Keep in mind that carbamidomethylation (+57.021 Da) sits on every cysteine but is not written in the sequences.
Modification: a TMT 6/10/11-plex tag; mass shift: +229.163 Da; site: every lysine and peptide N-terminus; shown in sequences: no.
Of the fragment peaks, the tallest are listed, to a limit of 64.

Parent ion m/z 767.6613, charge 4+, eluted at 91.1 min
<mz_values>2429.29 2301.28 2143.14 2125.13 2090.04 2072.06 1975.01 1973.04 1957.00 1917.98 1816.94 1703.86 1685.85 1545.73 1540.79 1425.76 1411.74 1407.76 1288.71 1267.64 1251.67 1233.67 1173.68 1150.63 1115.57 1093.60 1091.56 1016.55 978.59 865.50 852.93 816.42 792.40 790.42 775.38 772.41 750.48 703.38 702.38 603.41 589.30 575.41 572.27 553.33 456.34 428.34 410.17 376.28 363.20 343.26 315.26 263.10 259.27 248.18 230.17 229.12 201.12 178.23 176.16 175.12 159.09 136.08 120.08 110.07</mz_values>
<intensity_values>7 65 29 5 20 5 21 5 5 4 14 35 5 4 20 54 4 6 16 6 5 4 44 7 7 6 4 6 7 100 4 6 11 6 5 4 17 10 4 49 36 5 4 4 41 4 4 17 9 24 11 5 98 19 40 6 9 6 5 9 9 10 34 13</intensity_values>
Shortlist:
- LIFFDIDGTIYDHDKNIPESTR	99%
Modifications: only the fixed ones
Elemental formula: C134[13C]8H217N31[15N]2O42
Theoretical neutral mass: 3066.6068 Da
Organism: Bacillus subtilis
Residues whose order the peaks leave open: P18-E19, S20-T21
Peaks accounted for: Imm-H (110.07); Imm-F (120.08); Imm-Y (136.08); y1+ (175.12); int(DI-CO) (201.12); int(DI) (229.12); whole tag (230.17); int(FD) (263.10); a1+ (315.26); b1+ (343.26); y3+ (363.20); int(FFD) (410.17); a2+ (428.34); b2+ (456.34); y5-NH3+ (572.27); a3+ (575.41); y5+ (589.30); b3+ (603.41); y6+ (702.38); b4+ (750.48); y7+ (816.42); b5+ (865.50); b6+ (978.59); b8+ (1150.63); y8+ (1173.68); b9-H2O+ (1233.67); y9+ (1288.71); y10-H2O+ (1407.76); y10+ (1425.76); y11+ (1540.79); y12-H2O+ (1685.85); y12+ (1703.86); y13+ (1816.94); y14+ (1917.98); y15-H2O+ (1957.00); y15+ (1975.01); y16+ (2090.04)

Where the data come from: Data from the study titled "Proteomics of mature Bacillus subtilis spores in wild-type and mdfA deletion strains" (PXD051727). Organism: Bacillus subtilis PY79. Experimental condition: strain: PY79; material: mature spores; extract: high pH reversed-phase peptide fraction; fraction: 5. Peptides were produced with trypsin as the protease. Instrument = Orbitrap Fusion.